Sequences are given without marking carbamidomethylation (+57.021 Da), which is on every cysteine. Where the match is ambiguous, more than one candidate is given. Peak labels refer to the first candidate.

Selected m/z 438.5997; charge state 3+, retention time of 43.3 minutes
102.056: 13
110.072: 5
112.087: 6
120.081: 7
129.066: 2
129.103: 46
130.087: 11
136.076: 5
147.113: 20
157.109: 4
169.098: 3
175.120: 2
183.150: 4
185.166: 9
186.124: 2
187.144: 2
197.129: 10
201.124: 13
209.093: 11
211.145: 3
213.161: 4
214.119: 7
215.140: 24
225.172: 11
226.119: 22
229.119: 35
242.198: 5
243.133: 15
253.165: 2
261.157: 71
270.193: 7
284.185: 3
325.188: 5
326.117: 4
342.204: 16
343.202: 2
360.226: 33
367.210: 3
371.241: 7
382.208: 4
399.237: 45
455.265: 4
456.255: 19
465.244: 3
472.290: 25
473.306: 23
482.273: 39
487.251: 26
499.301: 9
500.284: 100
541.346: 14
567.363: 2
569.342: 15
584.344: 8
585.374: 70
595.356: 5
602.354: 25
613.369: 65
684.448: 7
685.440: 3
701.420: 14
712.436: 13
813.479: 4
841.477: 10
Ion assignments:
ion	m/z
y1+	147.113
y2+	261.157
y3+	360.226
y4+	473.306
y5+	602.354
y6+	701.420
b2+	270.193
b3+	399.237
b4+	500.284
b5+	613.369
b6+	712.436
b7+	841.477
b10++	584.344
y1-H2O+	129.103
y1-NH3+	130.087
y3-NH3+	343.202
b2-NH3+	253.165
b3-NH3+	382.208
b4-H2O+	482.273
b5-H2O+	595.356
a2+	242.198
a3+	371.241
a4+	472.290
a5+	585.374
internal IV-CO	185.166
internal VN-CO	186.124
internal TI-CO	187.144
internal TI-H2O	197.129
internal VE-CO	201.124
internal IV	213.161
internal VN	214.119
internal TI	215.140
internal VE	229.119
internal IE	243.133
internal IVE	342.204
imm(E)	102.056
imm(R-NH3)	112.087
Peptide candidates:
  RIETIVEIVNK (0.99)
Modified residues: none
Molecular formula: C58H104N16O18
Calculated mass: 1312.7715 Da
Mass error: +4.4 ppm
Backbone bonds with an ion: 9 of 10
Stretches of unproven order: R1-I2

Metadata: Sample conditions: material: cell pellet. The digesting enzyme was trypsin. Analysis was carried out on Q Exactive.